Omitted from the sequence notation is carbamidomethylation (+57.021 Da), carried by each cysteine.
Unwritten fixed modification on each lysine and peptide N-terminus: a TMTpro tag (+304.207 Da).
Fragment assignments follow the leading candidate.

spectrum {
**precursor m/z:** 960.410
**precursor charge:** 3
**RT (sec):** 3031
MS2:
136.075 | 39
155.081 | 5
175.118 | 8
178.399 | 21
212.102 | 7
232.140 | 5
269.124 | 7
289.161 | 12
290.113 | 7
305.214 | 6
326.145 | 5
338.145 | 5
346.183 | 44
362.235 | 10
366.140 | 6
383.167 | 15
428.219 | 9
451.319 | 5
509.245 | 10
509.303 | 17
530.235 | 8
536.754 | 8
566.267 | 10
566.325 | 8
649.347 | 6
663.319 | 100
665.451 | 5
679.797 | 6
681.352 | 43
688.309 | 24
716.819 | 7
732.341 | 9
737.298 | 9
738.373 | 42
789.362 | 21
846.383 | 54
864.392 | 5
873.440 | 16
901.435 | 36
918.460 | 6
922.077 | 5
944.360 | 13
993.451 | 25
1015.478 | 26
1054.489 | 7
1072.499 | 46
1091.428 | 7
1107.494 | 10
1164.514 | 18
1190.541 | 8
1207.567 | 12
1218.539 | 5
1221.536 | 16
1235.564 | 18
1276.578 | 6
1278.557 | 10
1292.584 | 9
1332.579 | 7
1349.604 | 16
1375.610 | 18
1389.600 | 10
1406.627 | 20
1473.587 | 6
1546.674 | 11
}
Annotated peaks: 175.118 [y1+], 232.140 [y2+], 289.161 [y3+], 346.183 [y4+], 509.245 [y5+], 566.267 [y6+], 663.319 [y7+], 944.360 [y10+], 1091.428 [y11+], 1473.587 [y16+], 737.298 [y16++], 362.235 [b1+], 509.303 [b2+], 566.325 [b3+], 681.352 [b4+], 738.373 [b5+], 901.435 [b6+], 1015.478 [b7+], 1072.499 [b8+], 1235.564 [b9+], 1292.584 [b10+], 1349.604 [b11+], 1406.627 [b12+], 732.341 [y8-H3PO4+], 789.362 [y9-H3PO4+], 846.383 [y10-H3PO4+], 993.451 [y11-H3PO4+], 1107.494 [y12-H3PO4+], 1164.514 [y13-H3PO4+], 1221.536 [y14-H3PO4+], 1278.557 [y15-H3PO4+], 1375.610 [y16-H3PO4+], 688.309 [y16-H3PO4++], 716.819 [y17-H3PO4++], 1546.674 [y19-H3PO4+], 1054.489 [b8-H2O+], 1218.539 [b9-NH3+], 1332.579 [b11-NH3+], 1389.600 [b12-NH3+], 873.440 [a6+], 1207.567 [a9+], 155.081 [GP internal], 212.102 [GGP internal], 269.124 [GGGP internal], 383.167 [PGGGN internal], 530.235 [PGGGNF internal], 136.075 [imm Y], 305.214 [intact tag]
Best hit: GFGDGYNGYGGGPGGGNFGGS(+79.97)PGYGGGR, probability 99%
PTMs: phosphorylation on S21; Formula: C116[13C]7H169N34[15N]2O43P; Cleavages seen: 21 of 27; Taxon: Homo sapiens; Observed mass: 2878.208 Da

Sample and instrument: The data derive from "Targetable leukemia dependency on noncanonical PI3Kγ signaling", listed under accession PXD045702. Material from Homo sapiens was analysed. Experimental condition: extract: phosphopeptide enrichment (Fe-NTA). The proteins had been digested by trypsin. Instrument and fragmentation method: Orbitrap Fusion Lumos, HCD.